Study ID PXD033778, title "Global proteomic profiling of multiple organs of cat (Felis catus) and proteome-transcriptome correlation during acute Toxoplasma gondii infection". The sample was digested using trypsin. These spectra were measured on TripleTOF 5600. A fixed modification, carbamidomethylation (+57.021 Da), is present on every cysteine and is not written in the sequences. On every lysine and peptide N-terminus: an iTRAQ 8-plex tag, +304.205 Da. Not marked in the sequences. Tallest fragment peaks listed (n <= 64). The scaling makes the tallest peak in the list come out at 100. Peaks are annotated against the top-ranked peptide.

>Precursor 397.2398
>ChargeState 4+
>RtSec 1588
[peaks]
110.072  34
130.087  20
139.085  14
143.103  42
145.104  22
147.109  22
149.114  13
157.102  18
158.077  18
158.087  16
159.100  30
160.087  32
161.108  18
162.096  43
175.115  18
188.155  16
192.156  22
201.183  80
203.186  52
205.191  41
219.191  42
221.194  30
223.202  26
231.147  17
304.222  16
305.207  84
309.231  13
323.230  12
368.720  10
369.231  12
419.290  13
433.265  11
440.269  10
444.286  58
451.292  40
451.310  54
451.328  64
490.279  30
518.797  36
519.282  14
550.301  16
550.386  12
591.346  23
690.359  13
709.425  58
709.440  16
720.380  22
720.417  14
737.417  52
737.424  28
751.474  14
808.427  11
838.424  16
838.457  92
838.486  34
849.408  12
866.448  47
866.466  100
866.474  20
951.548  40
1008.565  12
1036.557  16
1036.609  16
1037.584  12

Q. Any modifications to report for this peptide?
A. None.

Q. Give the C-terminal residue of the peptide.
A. The residue is lysine (K).

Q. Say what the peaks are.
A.
  550.386 y2
  737.424 b3
  866.466 b4
  490.279 b5²⁺
  709.425 a3

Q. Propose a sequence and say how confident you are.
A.
- RFEELGVK (0.99)

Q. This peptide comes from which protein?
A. Lactoylglutathione lyase (GLO1, A0ABI7ZTF7), residues 141 to 148.

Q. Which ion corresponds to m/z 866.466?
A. The annotation at m/z 866.466 is b4, which stands for the first 4 residues (RFEE), charge 1+.